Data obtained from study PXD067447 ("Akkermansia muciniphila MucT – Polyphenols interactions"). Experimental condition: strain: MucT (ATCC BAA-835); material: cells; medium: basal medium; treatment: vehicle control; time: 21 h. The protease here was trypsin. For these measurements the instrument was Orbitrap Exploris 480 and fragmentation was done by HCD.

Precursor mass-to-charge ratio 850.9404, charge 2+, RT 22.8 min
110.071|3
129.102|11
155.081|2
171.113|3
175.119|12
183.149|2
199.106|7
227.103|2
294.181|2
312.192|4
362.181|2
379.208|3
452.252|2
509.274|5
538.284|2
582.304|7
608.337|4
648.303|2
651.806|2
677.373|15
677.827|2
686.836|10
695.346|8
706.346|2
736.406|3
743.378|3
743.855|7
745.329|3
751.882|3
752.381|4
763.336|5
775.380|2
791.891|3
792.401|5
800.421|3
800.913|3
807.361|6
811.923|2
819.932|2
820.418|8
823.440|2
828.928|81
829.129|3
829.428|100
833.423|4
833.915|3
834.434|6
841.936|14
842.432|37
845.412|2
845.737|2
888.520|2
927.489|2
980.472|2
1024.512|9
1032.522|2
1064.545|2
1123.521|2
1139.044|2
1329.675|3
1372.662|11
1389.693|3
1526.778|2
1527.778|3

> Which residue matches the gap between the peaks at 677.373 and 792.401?
The distance between the peaks is 115.028, which fits the residue mass of aspartate (D), 115.027.

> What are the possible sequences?
* TPLPENTRDNALGFR | very strong, 99%

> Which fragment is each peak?
175.119  y1
379.208  y3
677.373  y6
792.401  y7
582.304  y10²⁺
1389.693  y12
695.346  y12²⁺
751.882  y13²⁺
800.421  y14²⁺
199.106  b2
312.192  b3
538.284  b5
1024.512  b9
1526.778  b14
362.181  y3-NH3
775.380  y7-NH3
1032.522  y9-NH3
1372.662  y12-NH3
686.836  y12-NH3²⁺
743.378  y13-NH3²⁺
791.891  y14-NH3²⁺
294.181  b3-H2O
171.113  a2
841.936  parent-H2O²⁺
842.432  parent-NH3²⁺
752.381  y13²⁺ M+1
1527.778  b14 M+1